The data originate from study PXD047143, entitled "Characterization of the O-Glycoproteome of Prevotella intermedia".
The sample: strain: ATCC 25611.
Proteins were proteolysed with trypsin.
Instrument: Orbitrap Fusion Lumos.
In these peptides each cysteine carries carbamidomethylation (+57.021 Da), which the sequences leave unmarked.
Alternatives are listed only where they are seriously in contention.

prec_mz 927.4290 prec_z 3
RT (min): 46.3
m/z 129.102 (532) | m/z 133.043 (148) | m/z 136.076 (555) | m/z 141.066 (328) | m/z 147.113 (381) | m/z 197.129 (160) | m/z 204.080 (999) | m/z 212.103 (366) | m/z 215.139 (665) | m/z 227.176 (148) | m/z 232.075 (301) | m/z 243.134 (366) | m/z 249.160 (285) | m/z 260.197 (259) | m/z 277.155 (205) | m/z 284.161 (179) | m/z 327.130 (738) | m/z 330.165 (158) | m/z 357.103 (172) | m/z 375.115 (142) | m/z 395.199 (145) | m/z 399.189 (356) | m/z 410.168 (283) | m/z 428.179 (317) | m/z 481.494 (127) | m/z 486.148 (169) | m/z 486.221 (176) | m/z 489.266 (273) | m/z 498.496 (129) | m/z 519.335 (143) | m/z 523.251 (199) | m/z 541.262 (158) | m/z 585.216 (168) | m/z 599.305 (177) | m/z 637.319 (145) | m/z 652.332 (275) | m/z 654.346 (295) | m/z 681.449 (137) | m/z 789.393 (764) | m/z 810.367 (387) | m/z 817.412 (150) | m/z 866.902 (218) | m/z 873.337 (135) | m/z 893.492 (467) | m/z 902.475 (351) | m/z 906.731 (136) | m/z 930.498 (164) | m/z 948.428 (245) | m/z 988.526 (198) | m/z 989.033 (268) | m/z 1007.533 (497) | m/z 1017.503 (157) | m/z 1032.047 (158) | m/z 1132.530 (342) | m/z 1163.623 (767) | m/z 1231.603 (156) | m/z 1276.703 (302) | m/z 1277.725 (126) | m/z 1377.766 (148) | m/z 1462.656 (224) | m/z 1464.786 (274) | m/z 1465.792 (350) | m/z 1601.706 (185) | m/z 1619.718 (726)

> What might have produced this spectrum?
CAPNDTLLYIGTDDVDDIHYNDLK (0.99)

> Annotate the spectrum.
{"y(1)": 147.113, "y(2)": 260.197, "y(4)": 489.266, "y(5)": 652.332, "y(6)": 789.393, "y(6)^2": 395.199, "y(7)": 902.475, "y(8)": 1017.503, "y(9)": 1132.530, "y(10)": 1231.603, "y(14)": 1619.718, "y(14)^2": 810.367, "y(15)^2": 866.902, "y(16)^2": 948.428, "b(2)": 232.075, "y(1)-18": 129.102, "y(14)-18": 1601.706, "a(1)": 133.043, "a(2)": 204.080, "internal PND": 327.130, "internal DTL": 330.165, "internal PNDT": 428.179, "internal PNDTL": 541.262, "internal PNDTLL": 654.346, "Y immonium": 136.076}

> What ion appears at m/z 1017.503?
That peak, m/z 1017.503, is y(8): the last 8 residues (DIHYNDLK), charge 1+.

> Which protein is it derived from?
Agamatine deiminase (CUC04_03320, A0A2G9IFI3), residues 239 to 262 (other genes whose proteins hold it: 4).

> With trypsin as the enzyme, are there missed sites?
There are none.